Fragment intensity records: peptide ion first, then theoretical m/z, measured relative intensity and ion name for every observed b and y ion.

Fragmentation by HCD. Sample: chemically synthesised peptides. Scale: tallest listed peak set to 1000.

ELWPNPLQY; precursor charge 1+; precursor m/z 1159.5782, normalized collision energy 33
> 182.081 ; intensité 10 <y1>
> 243.134 ; intensité 90 <b2>
> 310.140 ; intensité 430 <y2>
> 423.224 ; intensité 80 <y3>
> 429.213 ; intensité 110 <b3>
> 520.277 ; intensité 1000 <y4>
> 526.266 ; intensité 90 <b4>
> 634.320 ; intensité 70 <y5>
> 640.309 ; intensité 20 <b5>
> 731.372 ; intensité 410 <y6>
> 737.362 ; intensité 30 <b6>
> 850.446 ; intensité 20 <b7>
> 917.452 ; intensité 120 <y7>

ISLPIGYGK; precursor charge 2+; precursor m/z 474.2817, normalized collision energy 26
> 201.123 ; intensité 200 <b2>
> 204.134 ; intensité 20 <y2>
> 317.682 ; intensité 180 <y6++>
> 367.198 ; intensité 30 <y3>
> 374.224 ; intensité 130 <y7++>
> 424.219 ; intensité 90 <y4>
> 537.303 ; intensité 50 <y5>
> 634.356 ; intensité 1000 <y6>
> 747.440 ; intensité 270 <y7>
> 834.472 ; intensité 390 <y8>

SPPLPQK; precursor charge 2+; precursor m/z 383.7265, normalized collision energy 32
> 147.113 ; intensité 50 <y1>
> 185.092 ; intensité 160 <b2>
> 275.171 ; intensité 50 <y2>
> 282.145 ; intensité 20 <b3>
> 291.684 ; intensité 30 <y5++>
> 340.211 ; intensité 120 <y6++>
> 372.224 ; intensité 1000 <y3>
> 395.229 ; intensité 10 <b4>
> 485.308 ; intensité 70 <y4>
> 582.361 ; intensité 290 <y5>
> 679.414 ; intensité 20 <y6>